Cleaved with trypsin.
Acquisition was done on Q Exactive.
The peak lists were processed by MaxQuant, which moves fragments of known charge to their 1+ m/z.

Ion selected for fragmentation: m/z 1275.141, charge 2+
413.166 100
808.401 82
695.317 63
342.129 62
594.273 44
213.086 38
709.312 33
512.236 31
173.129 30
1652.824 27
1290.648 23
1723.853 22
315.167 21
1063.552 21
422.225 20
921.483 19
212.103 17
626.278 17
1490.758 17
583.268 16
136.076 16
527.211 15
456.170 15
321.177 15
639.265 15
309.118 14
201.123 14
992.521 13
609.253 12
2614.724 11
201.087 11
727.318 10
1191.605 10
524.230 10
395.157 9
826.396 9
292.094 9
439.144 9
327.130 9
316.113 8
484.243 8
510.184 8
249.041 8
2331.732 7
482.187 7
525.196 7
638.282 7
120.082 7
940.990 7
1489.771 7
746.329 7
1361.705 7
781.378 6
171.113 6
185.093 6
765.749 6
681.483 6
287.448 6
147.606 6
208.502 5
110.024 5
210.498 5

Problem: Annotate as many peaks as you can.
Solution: {"y3": 321.177, "y4": 422.225, "y6": 594.273, "y7": 695.317, "y8": 808.401, "y9": 921.483, "y10": 992.521, "y11": 1063.552, "y12": 1191.605, "y14": 1361.705, "y16": 1489.771, "y17": 1652.824, "y18": 1723.853, "b2": 201.123, "b3": 315.167, "b7": 727.318, "b8": 826.396, "b6-18": 638.282, "b6-17": 639.265, "b7-18": 709.312, "a2": 173.129, "int(AV)": 171.113, "int(EA)": 201.087, "int(NP)": 212.103, "int(PD)": 213.086, "int(DEA)": 316.113, "int(NPD)": 327.130, "int(PDE)": 342.129, "int(PDEA)": 413.166, "int(NPDE)": 456.170, "int(PDEAV)": 512.236, "int(PDEAVA)": 583.268, "Y immonium": 136.076}

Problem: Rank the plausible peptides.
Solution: SINPDEAVAYGAAVQAAILTGDTSSK
Assignment confidence: 99%

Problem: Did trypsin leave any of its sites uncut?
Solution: None present.

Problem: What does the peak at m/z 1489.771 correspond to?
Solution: The m/z 1489.771 peak is y16, meaning the last 16 residues (GAAVQAAILTGDTSSK), charge 1+.